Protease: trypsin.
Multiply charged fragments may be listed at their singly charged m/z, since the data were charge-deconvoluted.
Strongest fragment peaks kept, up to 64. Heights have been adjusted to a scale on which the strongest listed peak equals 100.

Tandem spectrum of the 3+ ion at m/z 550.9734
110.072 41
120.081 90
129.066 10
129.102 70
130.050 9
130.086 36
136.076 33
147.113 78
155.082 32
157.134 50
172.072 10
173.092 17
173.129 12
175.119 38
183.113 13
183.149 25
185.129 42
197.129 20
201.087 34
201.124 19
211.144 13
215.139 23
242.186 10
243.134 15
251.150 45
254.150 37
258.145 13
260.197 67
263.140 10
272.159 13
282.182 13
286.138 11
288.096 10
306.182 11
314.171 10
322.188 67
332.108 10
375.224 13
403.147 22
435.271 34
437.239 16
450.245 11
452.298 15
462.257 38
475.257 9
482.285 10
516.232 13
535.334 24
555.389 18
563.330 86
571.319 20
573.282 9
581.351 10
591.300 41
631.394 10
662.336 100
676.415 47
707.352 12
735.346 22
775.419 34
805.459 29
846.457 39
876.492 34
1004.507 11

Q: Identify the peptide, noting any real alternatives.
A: LHALQLEALAESDLK (99%)

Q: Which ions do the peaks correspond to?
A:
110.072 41 imm. H
120.081 90 unassigned
129.066 10 unassigned
129.102 70 y1-H2O
130.050 9 unassigned
130.086 36 y1-NH3
136.076 33 unassigned
147.113 78 y1
155.082 32 unassigned
157.134 50 internal AL-CO
172.072 10 unassigned
173.092 17 internal EA-CO
173.129 12 unassigned
175.119 38 unassigned
183.113 13 unassigned
183.149 25 unassigned
185.129 42 internal AL
197.129 20 unassigned
201.087 34 internal EA
201.124 19 unassigned
211.144 13 unassigned
215.139 23 internal LE-CO
242.186 10 y2-H2O
243.134 15 internal LE
251.150 45 b2
254.150 37 unassigned
258.145 13 unassigned
260.197 67 y2
263.140 10 unassigned
272.159 13 unassigned
282.182 13 unassigned
286.138 11 unassigned
288.096 10 unassigned
306.182 11 unassigned
314.171 10 internal LEA
322.188 67 b3
332.108 10 internal ESD
375.224 13 y3
403.147 22 internal AESD
435.271 34 b4
437.239 16 unassigned
450.245 11 internal HALQ
452.298 15 unassigned
462.257 38 y4
475.257 9 unassigned
482.285 10 unassigned
516.232 13 unassigned
535.334 24 a5
555.389 18 unassigned
563.330 86 b5
571.319 20 unassigned
573.282 9 y5-H2O
581.351 10 unassigned
591.300 41 y5
631.394 10 unassigned
662.336 100 y6
676.415 47 b6
707.352 12 unassigned
735.346 22 unassigned
775.419 34 y7
805.459 29 b7
846.457 39 y8
876.492 34 b8
1004.507 11 unassigned

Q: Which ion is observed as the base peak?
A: Ion y6 is the peak at m/z 662.336: the last 6 residues (AESDLK), charge 1+.